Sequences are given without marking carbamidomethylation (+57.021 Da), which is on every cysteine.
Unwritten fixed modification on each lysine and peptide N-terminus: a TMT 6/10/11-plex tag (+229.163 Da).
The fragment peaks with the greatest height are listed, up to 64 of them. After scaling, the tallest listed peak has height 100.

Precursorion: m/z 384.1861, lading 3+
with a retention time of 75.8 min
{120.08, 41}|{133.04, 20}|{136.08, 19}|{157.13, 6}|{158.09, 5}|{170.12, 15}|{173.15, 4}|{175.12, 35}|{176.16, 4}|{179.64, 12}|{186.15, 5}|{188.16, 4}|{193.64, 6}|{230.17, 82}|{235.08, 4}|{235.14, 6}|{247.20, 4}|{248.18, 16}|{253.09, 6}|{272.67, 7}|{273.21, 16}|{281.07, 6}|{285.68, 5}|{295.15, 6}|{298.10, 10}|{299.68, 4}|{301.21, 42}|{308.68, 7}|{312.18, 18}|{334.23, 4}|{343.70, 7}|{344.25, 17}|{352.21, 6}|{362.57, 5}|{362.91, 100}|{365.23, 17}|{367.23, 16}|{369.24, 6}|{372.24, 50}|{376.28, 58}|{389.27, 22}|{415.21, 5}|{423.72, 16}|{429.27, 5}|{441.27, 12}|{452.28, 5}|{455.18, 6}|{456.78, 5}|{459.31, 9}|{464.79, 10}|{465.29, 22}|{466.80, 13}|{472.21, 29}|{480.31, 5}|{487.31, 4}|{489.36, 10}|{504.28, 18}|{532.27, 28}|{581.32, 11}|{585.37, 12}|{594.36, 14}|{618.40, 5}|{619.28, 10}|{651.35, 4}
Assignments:
230.17: whole tag
372.24: b(2)
301.21: b(1)
120.08: immonium F
175.12: y(1)
472.21: y(3)
532.27: b(3)
133.04: immonium C(cam)
312.18: y(2)
504.28: a(3)
344.25: a(2)
273.21: a(1)
619.28: y(4)
295.15: y(2)-NH3
455.18: y(3)-NH3
158.09: y(1)-NH3
ID: AACFCHR
Posterior probability: 0.99
Not ruled out: n/a
Modified residues: only the fixed ones; Theoretical neutral mass: 1149.5375 Da; Precursor mass error: -0.9 ppm; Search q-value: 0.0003; From protein: General transcription factor IIH subunit 3 (GTF2H3, Q13889); Species: Homo sapiens

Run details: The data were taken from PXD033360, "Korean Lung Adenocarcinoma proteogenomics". Organism(s): Homo sapiens. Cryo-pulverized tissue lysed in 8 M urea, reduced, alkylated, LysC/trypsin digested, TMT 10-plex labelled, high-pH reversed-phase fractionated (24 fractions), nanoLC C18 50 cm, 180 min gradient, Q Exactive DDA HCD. Sample conditions: material: lung tissue; clinical group: never-smoker lung adenocarcinoma without EGFR or ALK alteration; extract: tryptic peptides, high-pH reversed-phase fraction, global proteome; fraction: 19. Digestion: trypsin. Tandem mass spectra were obtained on Q Exactive by means of HCD fragmentation.